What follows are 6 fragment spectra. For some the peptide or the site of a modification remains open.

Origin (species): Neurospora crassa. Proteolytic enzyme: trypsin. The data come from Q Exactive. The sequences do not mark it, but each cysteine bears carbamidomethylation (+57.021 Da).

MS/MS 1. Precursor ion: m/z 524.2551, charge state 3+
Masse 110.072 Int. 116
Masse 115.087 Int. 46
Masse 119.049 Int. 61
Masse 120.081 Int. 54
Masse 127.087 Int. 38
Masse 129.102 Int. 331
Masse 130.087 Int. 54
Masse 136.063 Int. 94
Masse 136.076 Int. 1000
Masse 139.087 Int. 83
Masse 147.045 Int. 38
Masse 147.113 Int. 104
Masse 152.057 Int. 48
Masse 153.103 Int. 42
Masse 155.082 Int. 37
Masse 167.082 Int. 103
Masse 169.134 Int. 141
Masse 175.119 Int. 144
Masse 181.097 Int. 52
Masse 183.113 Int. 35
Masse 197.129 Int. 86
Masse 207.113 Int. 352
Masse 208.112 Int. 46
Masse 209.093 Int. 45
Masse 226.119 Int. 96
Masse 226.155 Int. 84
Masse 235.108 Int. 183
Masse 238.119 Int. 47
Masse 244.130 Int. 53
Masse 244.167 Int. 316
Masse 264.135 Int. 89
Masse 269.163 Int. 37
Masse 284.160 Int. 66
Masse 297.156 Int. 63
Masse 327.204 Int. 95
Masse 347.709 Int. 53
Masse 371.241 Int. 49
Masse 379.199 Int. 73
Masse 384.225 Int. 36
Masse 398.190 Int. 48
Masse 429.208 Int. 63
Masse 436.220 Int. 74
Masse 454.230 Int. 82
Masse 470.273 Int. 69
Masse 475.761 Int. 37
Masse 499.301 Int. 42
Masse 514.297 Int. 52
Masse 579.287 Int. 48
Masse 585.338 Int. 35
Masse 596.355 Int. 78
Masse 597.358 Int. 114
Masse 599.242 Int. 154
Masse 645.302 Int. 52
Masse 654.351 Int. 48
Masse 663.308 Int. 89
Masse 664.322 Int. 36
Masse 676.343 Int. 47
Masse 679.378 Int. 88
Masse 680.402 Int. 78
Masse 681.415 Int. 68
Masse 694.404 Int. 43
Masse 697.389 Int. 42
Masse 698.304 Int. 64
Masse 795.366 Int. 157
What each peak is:
- y1+ +K, 147.11
- y2+ +P, 244.17
- y5+ +SST[Phospho], 599.24
- y6+ +V, 698.30
- y7+ +P, 795.37
- y7++, 398.19
- b2+ +YA, 235.11
- b6+, 663.31
- y1-H2O+, 129.10
- y1-NH3+, 130.09
- y2-H2O+, 226.16
- y3-H3PO4+, 327.20
- y7-H3PO4+, 697.39
- b6-H2O+, 645.30
- a2+, 207.11
- internal PV-CO, 169.13
- internal PV, 197.13
- internal DK, 244.13
- internal PVS, 284.16
- internal ADKN, 429.21
- Y immonium, 136.08
Putative peptide: YAADKNIPVSST[Phospho]PK
Confidence: 80%
Also possible: YAADKNIPVSS[Phospho]TPK 10%; YAADKNIPVS[Phospho]STPK 10%
These differ only in where the modification sits.
Species: Neurospora crassa

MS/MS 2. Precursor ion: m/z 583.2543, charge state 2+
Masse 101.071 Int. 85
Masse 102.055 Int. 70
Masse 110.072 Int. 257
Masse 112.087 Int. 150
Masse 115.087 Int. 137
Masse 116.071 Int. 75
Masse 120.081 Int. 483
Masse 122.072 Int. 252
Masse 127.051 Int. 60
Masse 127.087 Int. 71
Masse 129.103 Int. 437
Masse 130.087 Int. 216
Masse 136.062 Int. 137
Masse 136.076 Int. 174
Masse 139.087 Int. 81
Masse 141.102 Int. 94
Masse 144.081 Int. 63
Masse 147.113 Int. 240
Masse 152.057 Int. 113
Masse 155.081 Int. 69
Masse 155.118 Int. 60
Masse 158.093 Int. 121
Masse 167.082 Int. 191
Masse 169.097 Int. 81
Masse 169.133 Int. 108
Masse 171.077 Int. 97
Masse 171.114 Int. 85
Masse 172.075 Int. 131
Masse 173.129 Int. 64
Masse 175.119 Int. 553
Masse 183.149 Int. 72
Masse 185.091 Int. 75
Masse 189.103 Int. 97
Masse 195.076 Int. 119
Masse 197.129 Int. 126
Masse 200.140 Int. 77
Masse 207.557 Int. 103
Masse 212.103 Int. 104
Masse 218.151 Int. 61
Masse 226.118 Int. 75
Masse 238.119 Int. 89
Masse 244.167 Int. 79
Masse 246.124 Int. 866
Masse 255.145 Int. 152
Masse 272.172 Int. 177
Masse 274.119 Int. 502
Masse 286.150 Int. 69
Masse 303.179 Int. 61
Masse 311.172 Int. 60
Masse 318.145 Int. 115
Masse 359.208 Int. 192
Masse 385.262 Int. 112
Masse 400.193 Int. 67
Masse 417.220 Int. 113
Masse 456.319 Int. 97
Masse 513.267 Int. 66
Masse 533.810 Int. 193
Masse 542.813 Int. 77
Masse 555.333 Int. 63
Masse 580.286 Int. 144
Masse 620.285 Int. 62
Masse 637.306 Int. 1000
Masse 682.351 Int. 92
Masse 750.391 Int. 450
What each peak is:
- y1+ +R, 175.12
- y2+ +Q, 303.18
- y3+ +N, 417.22
- y4+ +Y, 580.29
- y5+ +G, 637.31
- y6+ +L, 750.39
- y1-NH3+, 158.09
- y2-NH3+, 286.15
- y3-NH3+, 400.19
- y5-NH3+, 620.29
- b2-H3PO4+, 171.08
- b3-H3PO4+, 318.15
- Q immonium, 101.07
- R-NH3 immonium, 112.09
- F immonium, 120.08
- Y immonium, 136.08
Putative peptide: TS[Phospho]FLGYNQR
Confidence: 90%
Also possible: T[Phospho]SFLGYNQR 10%
These differ only in where the modification sits.
Monoisotopic mass: 1164.4965 Da | Explained intensity: 35% | Species: Neurospora crassa

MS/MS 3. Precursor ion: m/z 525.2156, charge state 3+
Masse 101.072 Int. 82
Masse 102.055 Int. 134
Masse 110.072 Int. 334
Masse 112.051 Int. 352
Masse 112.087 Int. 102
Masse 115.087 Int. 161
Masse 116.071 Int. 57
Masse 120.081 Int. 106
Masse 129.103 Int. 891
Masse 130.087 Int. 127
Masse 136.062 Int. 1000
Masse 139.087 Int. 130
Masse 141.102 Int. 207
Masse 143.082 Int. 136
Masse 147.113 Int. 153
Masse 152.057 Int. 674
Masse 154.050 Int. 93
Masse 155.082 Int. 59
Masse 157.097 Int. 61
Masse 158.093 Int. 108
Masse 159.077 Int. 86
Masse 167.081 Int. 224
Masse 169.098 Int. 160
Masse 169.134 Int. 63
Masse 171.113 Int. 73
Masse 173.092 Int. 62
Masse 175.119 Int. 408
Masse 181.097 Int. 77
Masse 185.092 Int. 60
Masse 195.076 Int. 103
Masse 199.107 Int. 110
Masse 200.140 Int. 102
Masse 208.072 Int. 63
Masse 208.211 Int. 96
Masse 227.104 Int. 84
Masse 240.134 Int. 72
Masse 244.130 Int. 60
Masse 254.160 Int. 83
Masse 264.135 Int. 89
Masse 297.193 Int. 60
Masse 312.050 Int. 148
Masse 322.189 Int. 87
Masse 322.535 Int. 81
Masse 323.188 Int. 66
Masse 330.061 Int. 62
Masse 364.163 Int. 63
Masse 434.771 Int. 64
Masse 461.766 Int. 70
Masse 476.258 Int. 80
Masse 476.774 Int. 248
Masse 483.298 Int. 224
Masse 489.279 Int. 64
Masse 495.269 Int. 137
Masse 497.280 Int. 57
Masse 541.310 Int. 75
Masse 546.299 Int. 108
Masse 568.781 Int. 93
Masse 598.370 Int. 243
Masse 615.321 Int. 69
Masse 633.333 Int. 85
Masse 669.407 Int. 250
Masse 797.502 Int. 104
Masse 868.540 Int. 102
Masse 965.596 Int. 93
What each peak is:
- y1+ +R, 175.12
- y5+, 489.28
- y6+ +G, 546.30
- y7+ +S, 633.33
- y1-NH3+, 158.09
- y7-H2O+, 615.32
- E immonium, 102.06
- H immonium, 110.07
- R-NH3 immonium, 112.09
Putative peptide: S[Phospho]M[Oxidation]SEHSSVSGGGLSR
Confidence: 30%
Also possible: SM[Oxidation]SEHSS[Phospho]VSGGGLSR 25%; SM[Oxidation]SEHS[Phospho]SVSGGGLSR 15%; SM[Oxidation]S[Phospho]EHSSVSGGGLSR 10%; none of these 20%
These differ only in where the modification sits.
Species: Neurospora crassa

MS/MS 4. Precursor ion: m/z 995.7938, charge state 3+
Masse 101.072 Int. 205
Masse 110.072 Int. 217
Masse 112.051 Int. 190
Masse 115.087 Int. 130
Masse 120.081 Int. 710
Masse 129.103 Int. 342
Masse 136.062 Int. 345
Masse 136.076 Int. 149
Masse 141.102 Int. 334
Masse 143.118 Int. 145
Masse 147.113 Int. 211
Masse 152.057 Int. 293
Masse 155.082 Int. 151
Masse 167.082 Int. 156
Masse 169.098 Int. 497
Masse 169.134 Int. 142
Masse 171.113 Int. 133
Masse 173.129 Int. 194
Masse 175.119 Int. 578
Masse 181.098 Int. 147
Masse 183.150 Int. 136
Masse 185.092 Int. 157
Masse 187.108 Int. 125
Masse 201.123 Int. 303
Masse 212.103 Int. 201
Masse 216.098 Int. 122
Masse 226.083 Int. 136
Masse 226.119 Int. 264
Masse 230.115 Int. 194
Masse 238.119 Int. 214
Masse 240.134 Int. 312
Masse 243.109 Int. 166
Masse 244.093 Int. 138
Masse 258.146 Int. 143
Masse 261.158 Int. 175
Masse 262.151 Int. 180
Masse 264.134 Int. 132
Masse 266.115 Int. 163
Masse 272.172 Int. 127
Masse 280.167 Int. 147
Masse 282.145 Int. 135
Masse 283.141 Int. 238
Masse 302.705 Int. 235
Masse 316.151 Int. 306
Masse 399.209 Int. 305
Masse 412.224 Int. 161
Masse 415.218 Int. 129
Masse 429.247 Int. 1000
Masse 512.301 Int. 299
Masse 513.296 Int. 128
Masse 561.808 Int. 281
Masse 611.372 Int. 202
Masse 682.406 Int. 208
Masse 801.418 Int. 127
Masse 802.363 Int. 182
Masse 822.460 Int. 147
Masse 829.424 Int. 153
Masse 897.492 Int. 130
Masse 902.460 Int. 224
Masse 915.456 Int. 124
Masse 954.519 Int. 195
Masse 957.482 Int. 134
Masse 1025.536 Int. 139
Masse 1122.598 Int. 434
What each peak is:
- y1+ +K, 147.11
- y2+ +N, 261.16
- y4+ +PA, 429.25
- y8+, 801.42
- y9+ +T, 902.46
- b2+ +GI, 171.11
- y1-H2O+, 129.10
- y4-NH3+, 412.22
- a2+, 143.12
- internal VTG-H2O, 240.13
- internal VTG, 258.15
- internal PAN, 283.14
- internal SDL, 316.15
- F immonium, 120.08
Putative peptide: GIPRPTSGNEGFFDS[Phospho]NEVVTGSDLPANK
Confidence: 20%
Also possible: GIPRPTS[Phospho]GNEGFFDSNEVVTGSDLPANK 20%; GIPRPT[Phospho]SGNEGFFDSNEVVTGSDLPANK 15%; none of these 45%
These differ only in where the modification sits.

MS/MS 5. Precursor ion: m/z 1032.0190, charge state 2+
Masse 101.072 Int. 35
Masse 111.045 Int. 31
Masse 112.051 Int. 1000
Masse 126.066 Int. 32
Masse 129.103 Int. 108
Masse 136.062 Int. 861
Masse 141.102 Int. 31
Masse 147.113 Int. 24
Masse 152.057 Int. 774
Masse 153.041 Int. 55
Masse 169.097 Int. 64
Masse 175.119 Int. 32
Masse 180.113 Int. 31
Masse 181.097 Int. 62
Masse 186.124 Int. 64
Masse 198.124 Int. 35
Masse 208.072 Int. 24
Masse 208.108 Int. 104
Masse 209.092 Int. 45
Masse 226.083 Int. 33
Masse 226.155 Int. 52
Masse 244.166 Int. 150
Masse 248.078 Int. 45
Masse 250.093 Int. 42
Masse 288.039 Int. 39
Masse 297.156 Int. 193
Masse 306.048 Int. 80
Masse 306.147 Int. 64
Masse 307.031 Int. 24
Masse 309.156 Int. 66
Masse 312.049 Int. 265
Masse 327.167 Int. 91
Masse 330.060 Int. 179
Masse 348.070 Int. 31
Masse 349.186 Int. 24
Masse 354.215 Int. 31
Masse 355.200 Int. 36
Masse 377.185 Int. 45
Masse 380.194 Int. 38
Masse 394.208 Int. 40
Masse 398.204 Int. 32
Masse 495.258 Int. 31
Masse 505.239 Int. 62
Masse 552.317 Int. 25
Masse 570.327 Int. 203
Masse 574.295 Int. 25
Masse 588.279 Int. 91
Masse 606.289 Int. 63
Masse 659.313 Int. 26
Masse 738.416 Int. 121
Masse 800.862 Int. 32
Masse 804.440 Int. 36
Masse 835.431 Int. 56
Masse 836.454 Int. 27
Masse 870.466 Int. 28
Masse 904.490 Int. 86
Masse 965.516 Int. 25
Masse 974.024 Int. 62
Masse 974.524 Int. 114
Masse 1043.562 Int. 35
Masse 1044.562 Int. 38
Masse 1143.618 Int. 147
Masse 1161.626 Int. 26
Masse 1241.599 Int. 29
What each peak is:
- y1+ +K, 147.11
- y2+ +P, 244.17
- y5+ +PTQ, 570.33
- y7+ +PA, 738.42
- y12+, 1241.60
- y16++, 835.43
- b4+, 394.21
- y1-H2O+, 129.10
- y2-H2O+, 226.16
- y3-H2O+, 354.22
- y3-NH3+, 355.20
- y5-H2O+, 552.32
- y9-H3PO4+, 904.49
- y12-H3PO4+, 1143.62
- y18-H3PO4++, 870.47
- b2-H2O+, 208.11
- b2-NH3+, 209.09
- b3-NH3+, 306.15
- b4-NH3+, 377.19
- b5-NH3+, 505.24
- b6-NH3+, 606.29
- b8-H2O+, 804.44
- b11-H2O+, 1043.56
- b11-NH3+, 1044.56
- a1+, 101.07
- a2+, 198.12
- internal PAQ, 297.16
- internal PTQ-H2O, 309.16
- internal PTQ, 327.17
- internal PAQT, 398.20
- internal PPAQT, 495.26
Putative peptide: QPPAQTAKPAAPS[Phospho]PAPTQPK
Confidence: 90%
Monoisotopic mass: 2062.0249 Da | Explained intensity: 33% | Species: Neurospora crassa

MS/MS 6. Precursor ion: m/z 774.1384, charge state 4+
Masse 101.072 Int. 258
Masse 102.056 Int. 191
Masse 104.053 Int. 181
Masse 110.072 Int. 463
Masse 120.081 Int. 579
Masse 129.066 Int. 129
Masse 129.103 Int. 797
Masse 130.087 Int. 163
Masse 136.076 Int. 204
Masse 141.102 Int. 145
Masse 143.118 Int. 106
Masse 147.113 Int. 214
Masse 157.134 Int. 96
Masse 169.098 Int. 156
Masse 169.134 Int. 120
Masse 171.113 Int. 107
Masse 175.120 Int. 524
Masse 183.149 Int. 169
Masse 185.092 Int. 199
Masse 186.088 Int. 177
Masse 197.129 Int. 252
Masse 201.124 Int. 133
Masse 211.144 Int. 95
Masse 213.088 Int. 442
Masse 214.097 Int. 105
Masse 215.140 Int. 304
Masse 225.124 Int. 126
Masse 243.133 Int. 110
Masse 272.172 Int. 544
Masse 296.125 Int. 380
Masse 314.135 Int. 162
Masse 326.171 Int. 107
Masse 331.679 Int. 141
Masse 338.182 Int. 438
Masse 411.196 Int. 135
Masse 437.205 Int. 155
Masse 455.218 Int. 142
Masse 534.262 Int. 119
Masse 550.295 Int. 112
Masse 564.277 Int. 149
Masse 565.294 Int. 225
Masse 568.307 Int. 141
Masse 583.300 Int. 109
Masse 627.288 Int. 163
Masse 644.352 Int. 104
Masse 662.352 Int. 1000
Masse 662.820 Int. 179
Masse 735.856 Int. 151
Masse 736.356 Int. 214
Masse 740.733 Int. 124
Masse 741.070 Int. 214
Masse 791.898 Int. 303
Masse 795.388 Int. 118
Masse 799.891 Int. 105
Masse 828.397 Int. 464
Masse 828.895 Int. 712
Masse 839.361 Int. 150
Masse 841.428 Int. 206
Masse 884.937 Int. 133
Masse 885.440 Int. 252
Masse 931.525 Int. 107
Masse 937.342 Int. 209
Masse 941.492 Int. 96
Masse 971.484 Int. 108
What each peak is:
- y1+ +K, 147.11
- y5+, 565.29
- y6+ +P, 662.35
- y6++, 331.68
- y9+ +GVI, 931.53
- y18+++, 644.35
- y1-H2O+, 129.10
- y1-NH3+, 130.09
- Q immonium, 101.07
- E immonium, 102.06
- M immonium, 104.05
- F immonium, 120.08
Putative peptide: LKNEPVSS[Phospho]PMKLEAQLDAMGVIPPSSFK
Confidence: 50%
Also possible: LKNEPVS[Phospho]SPMKLEAQLDAMGVIPPSSFK 10%; none of these 40%
These differ only in where the modification sits.